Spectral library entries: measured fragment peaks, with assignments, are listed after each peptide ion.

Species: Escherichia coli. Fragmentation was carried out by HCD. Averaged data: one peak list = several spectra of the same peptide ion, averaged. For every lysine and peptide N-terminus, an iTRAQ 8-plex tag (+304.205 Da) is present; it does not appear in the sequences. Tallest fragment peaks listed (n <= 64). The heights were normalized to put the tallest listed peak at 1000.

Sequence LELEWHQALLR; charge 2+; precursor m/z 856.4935
peak(101.072, 118) "Imm-Q"
peak(110.073, 1000) "Imm-H"
peak(136.077, 185)
peak(139.088, 165)
peak(141.094, 148)
peak(141.104, 184)
peak(143.101, 250)
peak(145.102, 316)
peak(145.111, 181)
peak(147.110, 265)
peak(149.118, 154)
peak(157.098, 90)
peak(159.093, 237) "Imm-W"
peak(161.112, 111)
peak(163.100, 77)
peak(163.113, 164)
peak(165.119, 90)
peak(166.103, 206)
peak(175.120, 437) "y1"
peak(188.111, 87)
peak(201.185, 646)
peak(203.186, 163)
peak(205.192, 219)
peak(219.195, 455)
peak(221.196, 129)
peak(223.203, 145)
peak(226.120, 144)
peak(240.137, 77)
peak(255.088, 193)
peak(257.095, 147)
peak(259.095, 718)
peak(261.102, 91)
peak(262.153, 145)
peak(304.230, 113)
peak(305.212, 302) "cleaved tag"
peak(323.223, 235)
peak(369.259, 88)
peak(390.304, 77) "a1"
peak(404.282, 106)
peak(418.297, 458) "b1"
peak(451.321, 151)
peak(547.340, 249) "b2"
peak(570.696, 80)
peak(571.029, 91)
peak(630.312, 80)
peak(656.361, 95) "b8++"
peak(660.425, 97) "b3"
peak(682.375, 87)
peak(727.487, 75)
peak(737.533, 151)
peak(741.487, 83)
peak(781.450, 80)
peak(786.422, 114)
peak(789.473, 160) "b4"
peak(921.054, 77)
peak(923.532, 176) "y7"
peak(973.554, 78)
peak(1052.574, 147) "y8"
peak(1165.660, 185) "y9"
peak(1294.702, 337) "y10"
peak(1407.789, 575) "b9-NH3"
peak(1409.776, 158)
peak(1493.800, 103)
peak(1569.902, 123)
Estimated probability: 99%

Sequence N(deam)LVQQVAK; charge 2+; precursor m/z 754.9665
peak(101.071, 89) "Imm-Q"
peak(105.095, 22)
peak(129.103, 25)
peak(139.087, 180)
peak(141.094, 132)
peak(141.103, 136)
peak(143.100, 222)
peak(143.110, 79)
peak(145.100, 208)
peak(145.110, 168)
peak(147.109, 249)
peak(149.117, 176)
peak(157.098, 76)
peak(159.104, 107)
peak(161.111, 105)
peak(162.095, 73)
peak(163.099, 833)
peak(163.111, 205)
peak(165.118, 105)
peak(166.102, 765)
peak(176.115, 521)
peak(188.110, 57)
peak(189.091, 210)
peak(192.160, 48)
peak(195.128, 45)
peak(201.184, 654)
peak(203.184, 206)
peak(205.191, 231)
peak(212.094, 44)
peak(213.097, 90)
peak(219.194, 534)
peak(221.195, 169)
peak(223.202, 157)
peak(228.135, 23)
peak(233.133, 45)
peak(257.124, 49)
peak(259.094, 86)
peak(266.157, 102)
peak(304.167, 24)
peak(305.210, 239) "cleaved tag"
peak(322.237, 21)
peak(323.223, 311)
peak(335.224, 1000)
peak(356.193, 23) "int(VQQ)"
peak(376.247, 61)
peak(419.238, 41)
peak(420.237, 794) "b1"
peak(451.316, 319) "y1"
peak(522.352, 171) "y2"
peak(533.323, 262) "b2"
peak(621.419, 67) "y3"
peak(632.389, 183) "b3"
peak(732.463, 26)
peak(760.449, 132) "b4"
peak(860.511, 51) "y5-NH3"
peak(877.537, 67) "y5"
peak(888.509, 138) "b5"
peak(976.604, 57) "y6"
peak(987.569, 89) "b6"
peak(1058.604, 71) "b7"
peak(1089.684, 97) "y7"
peak(1203.598, 71)
peak(1204.736, 267)
peak(1290.724, 30)
Estimated probability: 99%

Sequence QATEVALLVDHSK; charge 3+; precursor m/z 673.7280
peak(101.072, 288) "Imm-Q"
peak(102.056, 181) "Imm-E"
peak(110.072, 948) "Imm-H"
peak(129.103, 100)
peak(133.061, 514)
peak(136.076, 1000)
peak(139.087, 304)
peak(141.093, 221)
peak(141.103, 215)
peak(143.100, 351)
peak(143.111, 120)
peak(145.100, 404)
peak(145.110, 170)
peak(147.108, 367)
peak(149.117, 223)
peak(155.082, 99)
peak(157.098, 281)
peak(158.082, 162)
peak(159.104, 178)
peak(160.088, 196)
peak(161.111, 173)
peak(162.094, 255)
peak(163.098, 344)
peak(163.111, 281)
peak(165.118, 182)
peak(166.102, 600)
peak(175.120, 173)
peak(187.072, 184)
peak(188.111, 95)
peak(199.108, 63)
peak(201.183, 995)
peak(203.184, 228)
peak(204.098, 190)
peak(205.191, 297)
peak(219.193, 801)
peak(221.195, 210)
peak(223.201, 279)
peak(225.099, 122)
peak(253.094, 128)
peak(259.093, 374)
peak(261.100, 167)
peak(292.131, 95)
peak(305.210, 485) "cleaved tag"
peak(323.221, 297)
peak(338.207, 251) "y3++"
peak(358.695, 101)
peak(362.231, 235)
peak(404.279, 521)
peak(417.237, 235)
peak(418.292, 151)
peak(433.269, 350) "b1"
peak(451.316, 889) "y1"
peak(452.755, 201)
peak(532.338, 347)
peak(538.348, 579) "y2"
peak(576.360, 150)
peak(629.353, 180)
peak(734.397, 438) "b4"
peak(790.434, 307) "y4"
peak(833.462, 359) "b5"
peak(851.456, 504)
peak(889.504, 208) "y5"
peak(904.504, 702) "b6"
peak(1017.586, 449) "b7"
Estimated probability: 99%

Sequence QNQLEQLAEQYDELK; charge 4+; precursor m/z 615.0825
peak(101.072, 339) "Imm-Q"
peak(102.056, 257) "Imm-E"
peak(110.073, 166)
peak(129.067, 159)
peak(129.104, 65)
peak(132.078, 74)
peak(136.077, 762) "Imm-Y"
peak(139.088, 75)
peak(141.104, 85)
peak(143.101, 115)
peak(145.101, 143)
peak(145.111, 60)
peak(147.110, 104)
peak(149.118, 74)
peak(153.110, 280)
peak(166.103, 94)
peak(175.121, 101)
peak(185.130, 58)
peak(197.130, 91)
peak(199.109, 106)
peak(201.089, 121)
peak(201.185, 356)
peak(203.185, 103)
peak(205.192, 126)
peak(217.139, 66)
peak(219.195, 402)
peak(221.196, 84)
peak(223.203, 113)
peak(227.105, 134)
peak(240.100, 188)
peak(243.111, 85)
peak(243.136, 59)
peak(245.079, 114)
peak(258.111, 139)
peak(274.161, 96)
peak(279.100, 91)
peak(282.675, 107)
peak(305.212, 197) "cleaved tag"
peak(312.158, 105)
peak(323.223, 82)
peak(329.149, 57) "int(AEQ)"
peak(338.191, 158)
peak(353.185, 62)
peak(394.734, 111)
peak(404.282, 57)
peak(433.272, 375) "b1"
peak(450.317, 56)
peak(451.319, 1000) "y1"
peak(459.257, 88)
peak(564.407, 324) "y2"
peak(579.829, 79)
peak(633.391, 143)
peak(676.370, 85)
peak(693.450, 78) "y3"
peak(788.462, 131) "b4"
peak(808.476, 111) "y4"
peak(891.439, 82)
peak(917.508, 144) "b5"
peak(918.514, 190)
peak(944.539, 132)
peak(971.545, 70) "y5"
peak(1004.525, 74) "y14-NH3++"
peak(1045.564, 174) "b6"
peak(1057.615, 70)
Estimated probability: 99%